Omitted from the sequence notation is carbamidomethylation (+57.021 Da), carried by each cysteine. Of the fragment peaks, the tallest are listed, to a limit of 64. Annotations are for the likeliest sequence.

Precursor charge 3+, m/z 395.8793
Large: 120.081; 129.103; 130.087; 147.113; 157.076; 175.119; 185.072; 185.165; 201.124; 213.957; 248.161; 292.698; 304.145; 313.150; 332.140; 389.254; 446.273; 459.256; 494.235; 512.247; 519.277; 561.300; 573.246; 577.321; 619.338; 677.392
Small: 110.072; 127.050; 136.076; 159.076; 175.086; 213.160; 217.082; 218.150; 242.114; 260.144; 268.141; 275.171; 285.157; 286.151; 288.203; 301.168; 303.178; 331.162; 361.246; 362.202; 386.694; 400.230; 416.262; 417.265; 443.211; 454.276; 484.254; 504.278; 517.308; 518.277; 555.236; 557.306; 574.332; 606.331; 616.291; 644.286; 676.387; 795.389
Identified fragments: y1 at 175.119, y2 at 288.203, y3 at 389.254, y4 at 504.278, y5 at 561.300, b2 at 286.151, b4 at 512.247, b2-H2O at 268.141, b4-H2O at 494.235, a4 at 484.254
Assignment: ERPEIGDTIR
Posterior probability: 0.90
Elemental formula: C49H84N16O18
Calculated mass: 1184.6149 Da
Explained intensity: 14%
Bonds covered: 7 of 9
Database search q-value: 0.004
Protein: Chaperone Ric-8B (ric8b, Q6DRJ9)
Residues: 374-383
Residues whose order the peaks leave open: E1-R2, P3-E4

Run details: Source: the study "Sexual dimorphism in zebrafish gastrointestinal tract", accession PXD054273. This sample is of Danio rerio origin. Label-free proteomics of the zebrafish gastrointestinal tract to identify proteins underlying sexual dimorphism in digestion, absorption and drug metabolism. Sample conditions: material: gastrointestinal tract. The digestion used trypsin. Fragment spectra were generated by HCD and measured on Q Exactive HF.